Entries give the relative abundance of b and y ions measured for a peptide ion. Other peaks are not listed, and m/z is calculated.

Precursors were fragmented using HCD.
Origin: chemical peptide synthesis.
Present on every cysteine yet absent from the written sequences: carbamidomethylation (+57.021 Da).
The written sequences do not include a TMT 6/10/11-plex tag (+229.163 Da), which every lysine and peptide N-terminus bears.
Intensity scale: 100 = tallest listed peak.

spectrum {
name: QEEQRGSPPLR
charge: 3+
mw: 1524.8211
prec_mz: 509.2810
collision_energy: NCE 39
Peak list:
- (175.119 77) (y1)
- (241.658 11) (y4++)
- (288.203 2) (y2)
- (358.229 17) (b1)
- (385.256 11) (y3)
- (391.735 3) (y7++)
- (450.740 14) (b5++)
- (455.764 100) (y8++)
- (479.251 9) (b6++)
- (482.309 37) (y4)
- (487.271 35) (b2)
- (520.286 17) (y9++)
- (522.767 98) (b7++)
- (569.341 11) (y5)
- (571.294 8) (b8++)
- (584.807 9) (y10++)
- (616.314 59) (b3)
- (619.820 29) (b9++)
- (626.362 37) (y6)
- (676.362 41) (b10++)
- (744.373 11) (b4)
}

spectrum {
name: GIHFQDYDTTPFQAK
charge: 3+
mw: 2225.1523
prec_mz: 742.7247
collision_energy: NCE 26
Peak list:
- (288.189 1) (y3++)
- (361.724 2) (y4++)
- (376.276 13) (y1)
- (406.734 7) (b5++)
- (410.250 65) (y5++)
- (447.313 21) (y2)
- (460.774 10) (y6++)
- (464.248 15) (b6++)
- (537.335 6) (b3)
- (545.780 15) (b7++)
- (575.371 19) (y3)
- (603.293 41) (b8++)
- (653.817 28) (b9++)
- (684.403 4) (b4)
- (704.341 32) (b10++)
- (722.440 9) (y4)
- (819.493 100) (y5)
- (826.401 5) (b12++)
- (845.420 1) (y12++)
- (890.431 8) (b13++)
- (920.540 10) (y6)
- (925.949 4) (b14++)
- (927.489 3) (b6)
- (1021.588 6) (y7)
- (1090.552 3) (b7)
- (1136.615 5) (y8)
- (1205.579 6) (b8)
- (1306.627 4) (b9)
- (1407.674 18) (b10)
- (1414.705 1) (y10)
}

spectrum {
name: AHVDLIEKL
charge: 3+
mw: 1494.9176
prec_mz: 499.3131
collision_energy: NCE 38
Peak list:
- (219.637 8) (b2++)
- (269.171 3) (b3++)
- (301.207 6) (b1)
- (326.684 100) (b4++)
- (383.226 11) (b5++)
- (438.266 25) (b2)
- (489.360 14) (y2)
- (537.335 2) (b3)
- (618.402 22) (y3)
- (652.362 17) (b4)
- (731.486 7) (y4)
- (765.446 4) (b5)
- (844.570 2) (y5)
- (959.597 1) (y6)
}

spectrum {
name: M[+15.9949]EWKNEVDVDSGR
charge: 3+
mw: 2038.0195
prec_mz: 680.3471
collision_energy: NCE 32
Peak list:
- (175.119 13) (y1)
- (232.140 2) (y2)
- (319.172 100) (y3)
- (377.206 3) (b1)
- (434.199 3) (y4)
- (506.248 3) (b2)
- (525.296 3) (b4++)
- (533.268 36) (y5)
- (582.318 3) (b5++)
- (646.839 6) (b6++)
- (648.295 6) (y6)
- (696.373 3) (b7++)
- (747.363 7) (y7)
- (753.887 16) (b8++)
- (767.397 10) (y11++)
- (803.421 2) (b9++)
- (831.918 8) (y12++)
- (860.934 20) (b10++)
- (876.406 2) (y8)
- (904.451 1) (b11++)
- (932.961 3) (b12++)
- (990.449 4) (y9)
}

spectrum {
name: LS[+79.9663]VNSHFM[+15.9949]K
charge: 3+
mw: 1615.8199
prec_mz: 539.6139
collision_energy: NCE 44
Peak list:
- (262.159 1) (y2++)
- (343.254 42) (b1)
- (376.276 100) (y1)
- (404.223 8) (y4++)
- (447.739 3) (y5++)
- (474.231 3) (b6++)
- (510.253 5) (b2)
- (523.311 21) (y2)
- (670.380 15) (y3)
- (723.364 9) (b4)
- (810.396 2) (b5)
}

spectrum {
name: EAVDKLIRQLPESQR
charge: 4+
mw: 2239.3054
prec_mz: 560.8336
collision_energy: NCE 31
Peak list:
- (175.119 12) (y1)
- (390.210 12) (y3)
- (461.962 25) (b8+++)
- (501.305 12) (b5++)
- (532.996 100) (y11+++)
- (542.343 25) (b10+++)
- (557.847 25) (b6++)
- (614.389 12) (b7++)
- (616.305 38) (y5)
- (617.708 38) (b12+++)
- (644.345 25) (b4)
- (689.405 12) (b14+++)
}